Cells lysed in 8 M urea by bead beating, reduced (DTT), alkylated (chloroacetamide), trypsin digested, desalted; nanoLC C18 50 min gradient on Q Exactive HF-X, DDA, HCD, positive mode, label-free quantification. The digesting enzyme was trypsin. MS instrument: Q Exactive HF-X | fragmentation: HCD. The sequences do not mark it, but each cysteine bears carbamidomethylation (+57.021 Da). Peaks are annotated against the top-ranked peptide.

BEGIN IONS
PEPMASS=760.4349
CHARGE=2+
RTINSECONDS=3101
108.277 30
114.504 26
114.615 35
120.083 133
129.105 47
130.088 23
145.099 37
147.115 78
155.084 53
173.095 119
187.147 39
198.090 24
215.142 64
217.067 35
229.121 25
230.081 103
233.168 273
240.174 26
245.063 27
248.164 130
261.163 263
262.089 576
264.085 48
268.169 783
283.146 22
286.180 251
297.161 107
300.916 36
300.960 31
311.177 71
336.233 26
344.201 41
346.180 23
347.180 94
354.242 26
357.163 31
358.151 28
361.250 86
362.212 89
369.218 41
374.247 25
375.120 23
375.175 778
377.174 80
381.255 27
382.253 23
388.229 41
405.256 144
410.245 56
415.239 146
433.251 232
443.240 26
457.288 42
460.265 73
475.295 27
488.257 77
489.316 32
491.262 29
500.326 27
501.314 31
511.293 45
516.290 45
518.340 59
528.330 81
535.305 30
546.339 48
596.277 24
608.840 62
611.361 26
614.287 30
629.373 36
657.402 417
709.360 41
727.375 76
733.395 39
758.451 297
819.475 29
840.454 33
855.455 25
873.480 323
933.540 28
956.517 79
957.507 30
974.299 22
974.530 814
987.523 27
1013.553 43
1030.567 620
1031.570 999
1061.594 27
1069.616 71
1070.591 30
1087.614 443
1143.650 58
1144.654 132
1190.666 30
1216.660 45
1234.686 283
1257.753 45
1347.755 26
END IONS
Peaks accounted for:
- 120.083: Imm-F
- 129.105: y1-H2O
- 130.088: y1-NH3
- 145.099: a2
- 147.115: y1
- 155.084: b2-H2O
- 173.095: b2
- 187.147: internal-TI-CO
- 215.142: internal-TI
- 233.168: internal-IF-CO
- 248.164: y2
- 261.163: internal-IF
- 268.169: b3-H2O
- 286.180: b3
- 297.161: internal-PAQ
- 344.201: internal-TIF-H2O
- 361.250: y3
- 362.212: internal-TIF
- 374.247: internal-IFL
- 405.256: a4
- 410.245: internal-PAQI
- 415.239: b4-H2O
- 433.251: b4
- 475.295: internal-TIFL
- 511.293: internal-PAQIT
- 518.340: a5
- 528.330: b5-H2O
- 535.305: y10-H2O++
- 546.339: b5
- 608.840: y11-H2O++
- 629.373: b6-H2O
- 657.402: y6
- 758.451: y7
- 873.480: y8
- 956.517: y9-H2O
- 957.507: y9-NH3
- 974.530: y9
- 1013.553: b10-H2O
- 1070.591: y10-NH3
- 1087.614: y10
- 1234.686: y11
Top hit: ATIFLTDTPAQITK, 99%
Calculated monoisotopic mass: 1518.8294 Da
Intensity explained: 55%
Bond coverage: 10 of 13
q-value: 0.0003
Protein match: Tryptophan--tRNA ligase (trpS, A0A1D2LWH5)
Taxon: Brochothrix thermosphacta
Measured neutral mass: 1518.855 Da